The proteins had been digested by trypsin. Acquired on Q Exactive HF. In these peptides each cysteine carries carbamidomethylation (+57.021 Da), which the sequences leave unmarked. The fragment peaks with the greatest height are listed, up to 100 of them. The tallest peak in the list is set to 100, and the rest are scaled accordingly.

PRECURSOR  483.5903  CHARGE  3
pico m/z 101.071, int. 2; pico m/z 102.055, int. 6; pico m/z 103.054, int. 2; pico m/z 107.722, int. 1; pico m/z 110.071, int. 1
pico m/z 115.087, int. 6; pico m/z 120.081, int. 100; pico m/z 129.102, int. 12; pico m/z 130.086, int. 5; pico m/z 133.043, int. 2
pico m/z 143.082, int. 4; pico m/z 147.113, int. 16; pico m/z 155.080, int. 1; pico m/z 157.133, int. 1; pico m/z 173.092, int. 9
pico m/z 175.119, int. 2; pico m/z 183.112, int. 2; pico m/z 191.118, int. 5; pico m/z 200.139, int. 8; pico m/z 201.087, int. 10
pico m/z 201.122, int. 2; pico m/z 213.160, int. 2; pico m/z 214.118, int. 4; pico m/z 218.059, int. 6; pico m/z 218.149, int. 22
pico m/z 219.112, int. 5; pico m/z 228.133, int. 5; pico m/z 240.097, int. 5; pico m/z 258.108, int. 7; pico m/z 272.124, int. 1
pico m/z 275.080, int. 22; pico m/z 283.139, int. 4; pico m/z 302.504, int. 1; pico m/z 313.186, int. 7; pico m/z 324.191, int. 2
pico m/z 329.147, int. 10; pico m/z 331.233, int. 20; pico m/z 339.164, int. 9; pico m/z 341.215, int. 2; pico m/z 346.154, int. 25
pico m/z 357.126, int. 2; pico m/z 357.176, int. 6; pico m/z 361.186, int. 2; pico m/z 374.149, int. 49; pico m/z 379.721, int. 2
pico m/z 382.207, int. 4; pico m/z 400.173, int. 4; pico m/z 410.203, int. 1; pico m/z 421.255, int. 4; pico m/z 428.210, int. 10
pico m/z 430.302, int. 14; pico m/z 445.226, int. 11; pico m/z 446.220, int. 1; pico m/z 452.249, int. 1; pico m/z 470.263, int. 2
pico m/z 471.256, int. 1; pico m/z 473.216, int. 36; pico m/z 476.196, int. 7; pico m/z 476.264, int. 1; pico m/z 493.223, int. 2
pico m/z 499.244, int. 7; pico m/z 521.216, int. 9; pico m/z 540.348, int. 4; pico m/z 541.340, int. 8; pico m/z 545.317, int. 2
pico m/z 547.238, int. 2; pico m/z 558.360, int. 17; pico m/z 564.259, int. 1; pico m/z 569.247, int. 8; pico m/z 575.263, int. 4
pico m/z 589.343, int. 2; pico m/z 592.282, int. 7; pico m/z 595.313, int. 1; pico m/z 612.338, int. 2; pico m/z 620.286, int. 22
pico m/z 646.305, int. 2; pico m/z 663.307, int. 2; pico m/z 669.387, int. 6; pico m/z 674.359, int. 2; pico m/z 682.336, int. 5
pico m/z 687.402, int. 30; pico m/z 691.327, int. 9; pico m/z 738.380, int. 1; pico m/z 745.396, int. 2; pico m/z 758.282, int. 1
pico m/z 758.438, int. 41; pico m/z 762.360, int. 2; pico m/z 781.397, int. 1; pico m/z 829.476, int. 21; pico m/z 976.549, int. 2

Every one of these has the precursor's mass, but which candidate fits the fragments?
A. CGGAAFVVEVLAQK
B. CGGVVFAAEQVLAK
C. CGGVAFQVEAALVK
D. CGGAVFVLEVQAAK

Candidate B.

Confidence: 0.99
Ion assignments: 101.071 imm(Q) | 102.055 imm(E) | 115.087 internal-AA-CO | 120.081 imm(F) | 129.102 y1-H2O | 130.086 y1-NH3 | 133.043 a1 | 143.082 internal-AA | 147.113 y1 | 173.092 internal-AE-CO | 191.118 internal-FA-CO | 200.139 y2-H2O | 201.087 internal-AE | 201.122 y2-NH3 | 213.160 internal-VL | 214.118 internal-GGV | 218.059 b2 | 218.149 y2 | 219.112 internal-FA | 228.133 internal-QV | 240.097 internal-EQ-H2O | 258.108 internal-EQ | 272.124 internal-AAE | 275.080 b3 | 313.186 internal-GGVV | 329.147 internal-AEQ | 331.233 y3 | 339.164 internal-EQV-H2O | 341.215 internal-QVL | 346.154 a4 | 357.176 internal-EQV | 374.149 b4 | 379.721 y7^2+ | 428.210 internal-AEQV | 430.302 y4 | 470.263 internal-EQVL | 473.216 b5 | 558.360 y5 | 620.286 b6 | 669.387 y6-H2O | 687.402 y6 | 691.327 b7 | 758.438 y7 | 762.360 b8 | 829.476 y8 | 976.549 y9
Apparently also in the isolation window: VHAIPAIAEWIAR/3 at m/z 482.94, with 175.119 y1 | 421.255 b4 | 545.317 y4 | 589.343 b6 | 674.359 y5 | 745.396 y6